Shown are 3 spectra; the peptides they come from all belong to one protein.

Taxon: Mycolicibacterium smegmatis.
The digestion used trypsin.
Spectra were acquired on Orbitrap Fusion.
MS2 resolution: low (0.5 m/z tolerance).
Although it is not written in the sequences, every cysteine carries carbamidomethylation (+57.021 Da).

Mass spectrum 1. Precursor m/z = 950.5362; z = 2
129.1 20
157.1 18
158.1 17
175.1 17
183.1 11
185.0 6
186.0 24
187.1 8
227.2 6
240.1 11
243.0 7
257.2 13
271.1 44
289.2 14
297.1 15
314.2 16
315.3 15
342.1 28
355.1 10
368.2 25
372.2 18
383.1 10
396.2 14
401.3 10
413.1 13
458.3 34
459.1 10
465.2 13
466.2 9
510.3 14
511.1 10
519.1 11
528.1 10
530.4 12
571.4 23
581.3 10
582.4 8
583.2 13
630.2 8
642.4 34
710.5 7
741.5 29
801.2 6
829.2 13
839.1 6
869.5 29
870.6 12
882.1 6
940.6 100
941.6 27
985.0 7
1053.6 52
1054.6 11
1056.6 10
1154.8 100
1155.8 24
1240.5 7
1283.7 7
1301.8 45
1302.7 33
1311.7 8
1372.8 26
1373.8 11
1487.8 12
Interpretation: GVNAADAFTIAQVAIGLLR
Probability correct: 99%
Assignments:
129.1 20 a2
157.1 18 b2
158.1 17 n/a
175.1 17 y1
183.1 11 n/a
185.0 6 n/a
186.0 24 n/a
187.1 8 n/a
227.2 6 n/a
240.1 11 n/a
243.0 7 a3
257.2 13 n/a
271.1 44 b3
289.2 14 n/a
297.1 15 n/a
314.2 16 a4
315.3 15 n/a
342.1 28 b4
355.1 10 n/a
368.2 25 n/a
372.2 18 n/a
383.1 10 n/a
396.2 14 b5-NH3
401.3 10 y3
413.1 13 b5
458.3 34 y4
459.1 10 y4+i
465.2 13 n/a
466.2 9 n/a
510.3 14 b6-H2O
511.1 10 n/a
519.1 11 n/a
528.1 10 b6
530.4 12 n/a
571.4 23 y5
581.3 10 b7-H2O
582.4 8 n/a
583.2 13 n/a
630.2 8 n/a
642.4 34 y6
710.5 7 n/a
741.5 29 y7
801.2 6 n/a
829.2 13 n/a
839.1 6 n/a
869.5 29 y8
870.6 12 y8+i
882.1 6 n/a
940.6 100 y9
941.6 27 n/a
985.0 7 n/a
1053.6 52 y10
1054.6 11 y10+i
1056.6 10 n/a
1154.8 100 y11
1155.8 24 y11+i
1240.5 7 b13-H2O
1283.7 7 y12-H2O
1301.8 45 y12
1302.7 33 y12+i
1311.7 8 b14-H2O
1372.8 26 y13
1373.8 11 y13+i
1487.8 12 y14

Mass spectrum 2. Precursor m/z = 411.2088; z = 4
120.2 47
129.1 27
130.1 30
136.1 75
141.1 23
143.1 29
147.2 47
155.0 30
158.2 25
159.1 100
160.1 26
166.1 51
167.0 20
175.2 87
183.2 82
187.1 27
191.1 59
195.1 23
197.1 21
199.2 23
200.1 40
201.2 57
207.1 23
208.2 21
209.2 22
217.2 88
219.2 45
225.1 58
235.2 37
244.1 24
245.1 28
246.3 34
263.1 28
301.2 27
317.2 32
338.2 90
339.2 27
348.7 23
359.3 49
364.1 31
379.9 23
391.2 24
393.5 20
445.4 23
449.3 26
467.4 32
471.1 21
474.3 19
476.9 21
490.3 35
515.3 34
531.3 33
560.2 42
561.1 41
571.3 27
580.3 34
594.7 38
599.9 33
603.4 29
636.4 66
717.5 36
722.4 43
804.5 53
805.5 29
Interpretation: AQPFAVSHSHIEYR
Probability correct: 99%
Assignments:
120.2 47 immonium F
129.1 27 n/a
130.1 30 n/a
136.1 75 immonium Y
141.1 23 n/a
143.1 29 n/a
147.2 47 n/a
155.0 30 n/a
158.2 25 n/a
159.1 100 n/a
160.1 26 n/a
166.1 51 n/a
167.0 20 n/a
175.2 87 y1
183.2 82 n/a
187.1 27 n/a
191.1 59 n/a
195.1 23 n/a
197.1 21 n/a
199.2 23 n/a
200.1 40 b2
201.2 57 n/a
207.1 23 n/a
208.2 21 n/a
209.2 22 n/a
217.2 88 n/a
219.2 45 n/a
225.1 58 n/a
235.2 37 n/a
244.1 24 n/a
245.1 28 n/a
246.3 34 n/a
263.1 28 n/a
301.2 27 n/a
317.2 32 n/a
338.2 90 y2
339.2 27 n/a
348.7 23 n/a
359.3 49 n/a
364.1 31 n/a
379.9 23 n/a
391.2 24 n/a
393.5 20 n/a
445.4 23 n/a
449.3 26 y3-H2O or y11(3+)
467.4 32 y3
471.1 21 y7(2+)
474.3 19 n/a
476.9 21 n/a
490.3 35 n/a
515.3 34 b5
531.3 33 n/a
560.2 42 n/a
561.1 41 n/a
571.3 27 n/a
580.3 34 y4
594.7 38 n/a
599.9 33 y10(2+)
603.4 29 n/a
636.4 66 n/a
717.5 36 y5
722.4 43 n/a
804.5 53 y6
805.5 29 y6+i

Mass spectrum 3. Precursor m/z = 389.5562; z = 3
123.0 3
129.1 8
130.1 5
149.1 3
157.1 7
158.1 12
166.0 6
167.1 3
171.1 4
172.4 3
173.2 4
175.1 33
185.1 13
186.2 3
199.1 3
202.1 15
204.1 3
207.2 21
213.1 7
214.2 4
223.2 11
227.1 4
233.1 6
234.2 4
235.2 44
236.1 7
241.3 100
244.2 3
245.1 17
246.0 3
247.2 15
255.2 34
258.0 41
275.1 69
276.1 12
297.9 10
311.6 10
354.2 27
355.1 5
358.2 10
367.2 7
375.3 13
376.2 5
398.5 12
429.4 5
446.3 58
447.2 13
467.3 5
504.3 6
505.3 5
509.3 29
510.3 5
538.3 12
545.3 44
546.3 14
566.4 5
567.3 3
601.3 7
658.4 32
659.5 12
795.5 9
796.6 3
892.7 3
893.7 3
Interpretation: HHPHLVALSR
Probability correct: 99%
Assignments:
123.0 3 n/a
129.1 8 n/a
130.1 5 n/a
149.1 3 n/a
157.1 7 y1-H2O
158.1 12 y1-NH3
166.0 6 n/a
167.1 3 n/a
171.1 4 n/a
172.4 3 n/a
173.2 4 n/a
175.1 33 y1
185.1 13 n/a
186.2 3 n/a
199.1 3 n/a
202.1 15 n/a
204.1 3 n/a
207.2 21 n/a
213.1 7 n/a
214.2 4 n/a
223.2 11 n/a
227.1 4 n/a
233.1 6 n/a
234.2 4 n/a
235.2 44 n/a
236.1 7 n/a
241.3 100 b6(3+)
244.2 3 y2-H2O
245.1 17 y2-NH3
246.0 3 n/a
247.2 15 a2
255.2 34 b4(2+)
258.0 41 n/a
275.1 69 b2
276.1 12 n/a
297.9 10 n/a
311.6 10 b5(2+)
354.2 27 b3-H2O
355.1 5 b3-H2O+i
358.2 10 y3-NH3
367.2 7 n/a
375.3 13 y3
376.2 5 y3+i
398.5 12 y7(2+)
429.4 5 n/a
446.3 58 y4
447.2 13 y4+i
467.3 5 n/a
504.3 6 n/a
505.3 5 n/a
509.3 29 b4
510.3 5 b4+i
538.3 12 n/a
545.3 44 y5
546.3 14 y5+i
566.4 5 n/a
567.3 3 n/a
601.3 7 n/a
658.4 32 y6
659.5 12 y6+i
795.5 9 y7
796.6 3 y7+i
892.7 3 y8
893.7 3 n/a

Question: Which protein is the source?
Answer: Peptidase M20 domain-containing protein 2 (MSMEG_1679, A0QT17).

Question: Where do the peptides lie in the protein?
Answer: HHPHLVALSR (15-24), AQPFAVSHSHIEYR (161-174), GVNAADAFTIAQVAIGLLR (187-205).

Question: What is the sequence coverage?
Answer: 11% of the sequence (43 out of 385 residues).